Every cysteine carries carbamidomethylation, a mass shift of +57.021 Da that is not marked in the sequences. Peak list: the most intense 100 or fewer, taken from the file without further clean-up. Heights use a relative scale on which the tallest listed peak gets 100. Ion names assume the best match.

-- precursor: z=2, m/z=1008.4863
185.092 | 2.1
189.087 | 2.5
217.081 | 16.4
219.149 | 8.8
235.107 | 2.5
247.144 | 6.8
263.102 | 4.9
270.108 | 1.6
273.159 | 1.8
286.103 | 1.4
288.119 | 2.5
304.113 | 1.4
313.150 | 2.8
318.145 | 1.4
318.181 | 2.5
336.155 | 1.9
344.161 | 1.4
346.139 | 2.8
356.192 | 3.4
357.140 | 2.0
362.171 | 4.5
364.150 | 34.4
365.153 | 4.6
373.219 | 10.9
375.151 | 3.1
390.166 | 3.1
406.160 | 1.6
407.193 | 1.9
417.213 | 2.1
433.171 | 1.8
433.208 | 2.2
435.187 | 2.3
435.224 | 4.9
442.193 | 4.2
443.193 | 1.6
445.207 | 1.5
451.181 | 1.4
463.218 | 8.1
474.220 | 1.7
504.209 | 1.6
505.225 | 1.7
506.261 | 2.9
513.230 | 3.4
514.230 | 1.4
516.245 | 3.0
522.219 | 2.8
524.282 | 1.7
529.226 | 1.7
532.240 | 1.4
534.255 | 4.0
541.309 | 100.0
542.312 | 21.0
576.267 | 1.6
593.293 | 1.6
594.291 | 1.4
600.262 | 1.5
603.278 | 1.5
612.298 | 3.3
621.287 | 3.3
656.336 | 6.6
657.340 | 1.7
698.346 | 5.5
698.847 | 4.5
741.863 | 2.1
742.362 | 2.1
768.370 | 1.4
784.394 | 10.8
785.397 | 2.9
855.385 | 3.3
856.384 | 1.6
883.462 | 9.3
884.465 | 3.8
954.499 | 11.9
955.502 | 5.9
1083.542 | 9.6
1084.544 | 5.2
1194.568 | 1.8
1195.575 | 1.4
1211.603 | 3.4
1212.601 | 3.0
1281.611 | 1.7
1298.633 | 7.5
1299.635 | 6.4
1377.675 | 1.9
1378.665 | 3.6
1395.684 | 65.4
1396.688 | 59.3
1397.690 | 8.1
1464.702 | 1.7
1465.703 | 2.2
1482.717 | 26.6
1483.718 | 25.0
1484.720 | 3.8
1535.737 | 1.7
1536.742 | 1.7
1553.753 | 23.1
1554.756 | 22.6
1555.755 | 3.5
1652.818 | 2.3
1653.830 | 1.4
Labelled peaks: [(185.092, "SP internal"), (189.087, "a2"), (217.081, "b2"), (219.149, "FV-CO internal"), (235.107, "DF-CO internal"), (247.144, "FV internal"), (263.102, "DF internal"), (313.150, "PSQ internal"), (318.181, "FVA internal"), (336.155, "a3"), (346.139, "b3-H2O"), (356.192, "y3-NH3"), (362.171, "DFV internal"), (364.150, "b3"), (365.153, "b3 M+1"), (373.219, "y3"), (433.208, "DFVA internal"), (435.224, "a4"), (442.193, "PSQE internal"), (443.193, "PSQE internal M+1"), (445.207, "b4-H2O"), (463.218, "b4"), (506.261, "a5"), (513.230, "PSQEA internal"), (514.230, "PSQEA internal M+1"), (516.245, "b5-H2O"), (524.282, "y5-NH3"), (534.255, "b5"), (541.309, "y5"), (542.312, "y5 M+1"), (593.293, "a6"), (603.278, "b6-H2O"), (612.298, "PSQEAV internal"), (621.287, "b6"), (656.336, "y6"), (657.340, "y6 M+1"), (698.346, "y13(2+)"), (698.847, "y13(2+) M+1"), (741.863, "y14(2+)"), (742.362, "y14(2+) M+1"), (768.370, "y15-H2O(2+)"), (784.394, "y7"), (785.397, "y7 M+1"), (883.462, "y8"), (884.465, "y8 M+1"), (954.499, "y9"), (955.502, "y9 M+1"), (1083.542, "y10"), (1084.544, "y10 M+1"), (1194.568, "y11-NH3"), (1195.575, "y11-NH3 M+1"), (1211.603, "y11"), (1212.601, "y11 M+1"), (1281.611, "y12-NH3"), (1298.633, "y12"), (1299.635, "y12 M+1"), (1377.675, "y13-H2O"), (1378.665, "y13-NH3"), (1395.684, "y13"), (1396.688, "y13 M+1"), (1397.690, "y13 M+2"), (1464.702, "y14-H2O"), (1465.703, "y14-H2O M+1"), (1482.717, "y14"), (1483.718, "y14 M+1"), (1484.720, "y14 M+2"), (1535.737, "y15-H2O"), (1536.742, "y15-H2O M+1"), (1553.753, "y15"), (1554.756, "y15 M+1"), (1555.755, "y15 M+2"), (1652.818, "y16"), (1653.830, "y16 M+1")]
ID: TDFVASPSQEAVQDPAPTR
Assignment confidence: 99%
Calculated mass: 2014.9596 Da
Error: -0.8 ppm
Matched intensity: 93%
Bonds covered: 14 of 18
From protein: Uncharacterized protein (CTHT_0061270, G0SF96)
Position in protein: 65-83
Protein's organism: Chaetomium thermophilum
Observed mass: 2014.958 Da

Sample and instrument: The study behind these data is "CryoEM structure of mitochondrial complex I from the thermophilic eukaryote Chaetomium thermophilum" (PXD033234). The origin of the sample is Thermochaetoides thermophila. Sample details: material: purified mitochondrial complex I. For digestion, trypsin was used. Fragmentation: HCD; instrument: Orbitrap Fusion Lumos.